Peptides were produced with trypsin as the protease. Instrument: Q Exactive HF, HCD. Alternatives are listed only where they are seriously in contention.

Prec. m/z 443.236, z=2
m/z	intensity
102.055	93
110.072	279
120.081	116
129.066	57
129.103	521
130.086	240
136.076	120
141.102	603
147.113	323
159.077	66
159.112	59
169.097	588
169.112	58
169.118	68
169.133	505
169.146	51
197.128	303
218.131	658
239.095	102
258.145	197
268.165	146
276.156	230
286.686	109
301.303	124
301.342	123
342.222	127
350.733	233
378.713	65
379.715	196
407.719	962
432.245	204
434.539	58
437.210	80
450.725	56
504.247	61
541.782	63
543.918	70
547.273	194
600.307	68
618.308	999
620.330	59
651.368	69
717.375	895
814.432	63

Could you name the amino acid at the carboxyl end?
It is lysine (K).

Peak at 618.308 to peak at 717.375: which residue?
Gap 99.067: valine (V), residue mass 99.068.

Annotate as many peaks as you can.
y1 = 147.113, y2 = 276.156, y4 = 432.245, y5 = 547.273, y6 = 618.308, y7 = 717.375, y8 = 814.432, y8^2 = 407.719, b2 = 169.097, b3 = 268.165, y1-H2O = 129.103, y1-NH3 = 130.086, y2-H2O = 258.145, a2 = 141.102, internal PV-CO = 169.133, internal PV = 197.128, immonium E = 102.055

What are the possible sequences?
1. APVADGVEK | very strong

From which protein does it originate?
Neuromodulin (Gap43, P06837), residues 72 to 80.

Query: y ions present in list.
y1, y2, y4, y5, y6, y7 and y8.

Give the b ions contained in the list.
b2 and b3.

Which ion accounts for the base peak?
m/z 618.308: y6, the last 6 residues (ADGVEK), charge 1+.